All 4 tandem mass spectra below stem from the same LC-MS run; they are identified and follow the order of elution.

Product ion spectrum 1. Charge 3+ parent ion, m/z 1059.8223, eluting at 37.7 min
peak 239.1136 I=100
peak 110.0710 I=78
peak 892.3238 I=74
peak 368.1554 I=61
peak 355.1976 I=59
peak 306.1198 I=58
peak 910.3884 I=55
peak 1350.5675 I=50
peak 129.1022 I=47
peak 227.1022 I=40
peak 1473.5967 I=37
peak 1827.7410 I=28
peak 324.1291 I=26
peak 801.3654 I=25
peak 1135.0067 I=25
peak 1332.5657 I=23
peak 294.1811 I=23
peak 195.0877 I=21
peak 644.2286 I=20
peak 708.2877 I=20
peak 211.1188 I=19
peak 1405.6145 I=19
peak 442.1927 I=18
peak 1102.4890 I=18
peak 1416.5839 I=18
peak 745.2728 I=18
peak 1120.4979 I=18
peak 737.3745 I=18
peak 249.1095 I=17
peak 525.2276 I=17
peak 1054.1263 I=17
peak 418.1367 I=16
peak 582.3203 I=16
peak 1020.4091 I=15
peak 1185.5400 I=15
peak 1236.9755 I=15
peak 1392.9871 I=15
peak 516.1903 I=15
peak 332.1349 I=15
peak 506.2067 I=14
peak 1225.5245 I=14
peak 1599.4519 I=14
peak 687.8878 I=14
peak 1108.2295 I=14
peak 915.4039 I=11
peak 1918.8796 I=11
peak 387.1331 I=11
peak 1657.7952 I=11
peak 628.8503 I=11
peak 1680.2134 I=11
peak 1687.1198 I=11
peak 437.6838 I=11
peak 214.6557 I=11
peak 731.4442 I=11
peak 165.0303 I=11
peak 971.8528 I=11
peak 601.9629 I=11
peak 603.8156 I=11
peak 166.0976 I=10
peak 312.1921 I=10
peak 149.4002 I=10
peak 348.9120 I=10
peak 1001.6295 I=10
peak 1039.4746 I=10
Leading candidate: HTEPNETTPLTEPEKGPVEAKPEC(cam)QETE (high, 90%)
Fragment annotation:
mz,ion
110.0710,imm. H
211.1188,a2
239.1136,b2
249.1095,y2
294.1811,TPL-H2O internal
312.1921,TPL internal
355.1976,PEK internal
368.1554,b3
387.1331,PEC(cam) internal
418.1367,EC(cam)Q internal
442.1927,TEPN internal
506.2067,y4
644.2286,PEC(cam)QE internal
708.2877,b6
801.3654,y14²⁺
892.3238,y7
910.3884,b8
1054.1263,parent-NH3³⁺

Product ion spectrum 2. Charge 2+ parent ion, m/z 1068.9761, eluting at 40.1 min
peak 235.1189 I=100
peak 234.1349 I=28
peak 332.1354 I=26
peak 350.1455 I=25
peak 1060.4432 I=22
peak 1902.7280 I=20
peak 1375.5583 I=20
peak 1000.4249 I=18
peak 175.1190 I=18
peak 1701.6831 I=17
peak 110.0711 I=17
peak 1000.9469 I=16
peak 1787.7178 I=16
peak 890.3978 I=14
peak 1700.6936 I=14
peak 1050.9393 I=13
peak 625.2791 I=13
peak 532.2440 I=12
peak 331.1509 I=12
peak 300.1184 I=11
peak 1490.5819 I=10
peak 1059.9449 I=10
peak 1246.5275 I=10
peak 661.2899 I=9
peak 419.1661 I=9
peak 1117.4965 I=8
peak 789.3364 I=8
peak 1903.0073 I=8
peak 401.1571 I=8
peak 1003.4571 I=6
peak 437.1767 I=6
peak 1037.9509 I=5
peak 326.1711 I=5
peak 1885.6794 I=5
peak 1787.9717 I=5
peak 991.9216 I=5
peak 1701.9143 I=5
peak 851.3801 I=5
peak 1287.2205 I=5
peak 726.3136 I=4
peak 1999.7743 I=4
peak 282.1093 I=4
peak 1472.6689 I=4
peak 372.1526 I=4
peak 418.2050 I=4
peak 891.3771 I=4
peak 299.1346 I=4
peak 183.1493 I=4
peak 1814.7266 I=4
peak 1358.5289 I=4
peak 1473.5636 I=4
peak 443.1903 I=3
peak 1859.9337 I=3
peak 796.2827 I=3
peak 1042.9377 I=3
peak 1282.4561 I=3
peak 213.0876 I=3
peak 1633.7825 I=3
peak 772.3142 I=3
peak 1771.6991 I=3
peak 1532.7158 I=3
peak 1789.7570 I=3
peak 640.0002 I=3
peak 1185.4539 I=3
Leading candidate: HPN(deam)SPLDEENLTQENQDR (very high, 99%)
Fragment annotation:
mz,ion
110.0711,imm. H
175.1190,y1
213.0876,PN(deam) internal
235.1189,b2
282.1093,PN(deam)S-H2O internal
300.1184,PN(deam)S internal
326.1711,PLD internal
332.1354,b3-H2O
350.1455,b3
372.1526,QEN internal
418.2050,y3
419.1661,b4-H2O
437.1767,b4
532.2440,y4
625.2791,PN(deam)SPLD internal
661.2899,y5
772.3142,y6-NH3
851.3801,b15-H2O²⁺
890.3978,y7
891.3771,b8
991.9216,y17-NH3²⁺

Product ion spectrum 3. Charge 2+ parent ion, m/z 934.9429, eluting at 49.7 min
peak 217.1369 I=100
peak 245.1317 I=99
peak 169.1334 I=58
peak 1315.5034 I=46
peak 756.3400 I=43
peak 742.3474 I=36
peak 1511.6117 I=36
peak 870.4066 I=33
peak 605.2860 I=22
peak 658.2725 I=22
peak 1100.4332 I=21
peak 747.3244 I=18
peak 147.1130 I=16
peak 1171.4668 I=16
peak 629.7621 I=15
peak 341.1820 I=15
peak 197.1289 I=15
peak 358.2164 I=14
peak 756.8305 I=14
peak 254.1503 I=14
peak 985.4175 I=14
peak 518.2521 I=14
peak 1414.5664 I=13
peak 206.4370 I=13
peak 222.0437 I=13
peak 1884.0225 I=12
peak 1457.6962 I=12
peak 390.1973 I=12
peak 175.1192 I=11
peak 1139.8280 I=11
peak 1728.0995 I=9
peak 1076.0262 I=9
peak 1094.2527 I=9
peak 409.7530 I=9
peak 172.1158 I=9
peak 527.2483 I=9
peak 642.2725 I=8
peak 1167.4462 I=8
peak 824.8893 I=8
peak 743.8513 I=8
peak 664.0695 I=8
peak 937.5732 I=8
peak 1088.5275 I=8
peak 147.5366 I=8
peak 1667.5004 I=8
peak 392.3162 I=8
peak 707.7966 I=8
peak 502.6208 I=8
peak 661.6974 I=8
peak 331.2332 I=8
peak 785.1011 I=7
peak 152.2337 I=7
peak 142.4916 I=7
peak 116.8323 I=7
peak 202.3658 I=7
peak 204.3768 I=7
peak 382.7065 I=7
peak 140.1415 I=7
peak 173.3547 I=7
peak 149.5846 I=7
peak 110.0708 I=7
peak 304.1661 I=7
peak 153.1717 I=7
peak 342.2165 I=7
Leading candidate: MLLPVGSADDGAHSQNEK (very high, 99%)
Fragment annotation:
mz,ion
110.0708,imm. H
147.1130,y1
169.1334,PV-CO internal
197.1289,PV internal
217.1369,a2
245.1317,b2
254.1503,PVG internal
341.1820,PVGS internal
358.2164,b3
390.1973,y3
518.2521,y4
527.2483,PVGSAD internal
605.2860,y5
629.7621,y12²⁺
658.2725,y13²⁺
742.3474,y6
747.3244,y15-H2O²⁺
756.3400,y15²⁺
870.4066,y8
985.4175,y9

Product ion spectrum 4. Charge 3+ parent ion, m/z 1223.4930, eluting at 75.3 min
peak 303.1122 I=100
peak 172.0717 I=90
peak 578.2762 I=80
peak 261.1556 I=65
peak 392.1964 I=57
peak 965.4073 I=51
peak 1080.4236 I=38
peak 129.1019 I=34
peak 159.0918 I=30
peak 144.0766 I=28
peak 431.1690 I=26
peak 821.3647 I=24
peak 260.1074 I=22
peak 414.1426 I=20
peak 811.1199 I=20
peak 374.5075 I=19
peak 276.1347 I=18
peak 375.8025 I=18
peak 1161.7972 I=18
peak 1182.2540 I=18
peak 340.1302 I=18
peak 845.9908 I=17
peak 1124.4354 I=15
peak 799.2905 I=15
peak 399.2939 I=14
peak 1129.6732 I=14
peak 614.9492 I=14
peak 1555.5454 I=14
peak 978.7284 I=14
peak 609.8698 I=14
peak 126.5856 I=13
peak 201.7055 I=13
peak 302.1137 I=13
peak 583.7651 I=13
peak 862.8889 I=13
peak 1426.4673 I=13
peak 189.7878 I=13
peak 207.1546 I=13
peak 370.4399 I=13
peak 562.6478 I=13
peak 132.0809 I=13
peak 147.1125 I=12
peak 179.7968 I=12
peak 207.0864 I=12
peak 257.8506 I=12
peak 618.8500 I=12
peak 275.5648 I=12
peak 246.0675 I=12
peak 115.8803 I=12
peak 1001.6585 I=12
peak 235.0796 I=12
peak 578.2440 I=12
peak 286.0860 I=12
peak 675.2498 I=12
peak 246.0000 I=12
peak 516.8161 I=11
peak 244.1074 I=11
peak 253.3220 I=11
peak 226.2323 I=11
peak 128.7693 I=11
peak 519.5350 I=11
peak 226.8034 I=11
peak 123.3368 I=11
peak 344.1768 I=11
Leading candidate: NGMQFSTWDNDNDKFEGNC(cam)AEQDGSGWWMNK (high, 90%)
Fragment annotation:
mz,ion
129.1019,y1-H2O
144.0766,a2
147.1125,y1
159.0918,imm. W
172.0717,b2
244.1074,GW internal
260.1074,MQ internal
261.1556,y2
276.1347,QF internal
286.0860,b3-NH3
302.1137,WD internal
303.1122,b3
392.1964,y3
414.1426,b4-NH3
431.1690,b4
578.2440,b5
578.2762,y4

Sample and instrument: Sample origin: Homo sapiens. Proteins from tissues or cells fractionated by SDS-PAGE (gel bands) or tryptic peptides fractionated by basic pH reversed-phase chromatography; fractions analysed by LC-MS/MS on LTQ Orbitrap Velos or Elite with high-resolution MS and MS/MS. Sample details: clinical group: histologically normal; time: adult; material: ovary; extract: basic reversed-phase peptide fractionation; method: basic reversed-phase fractionation, LTQ Orbitrap Elite; fraction: 12. Fragmentation method: HCD.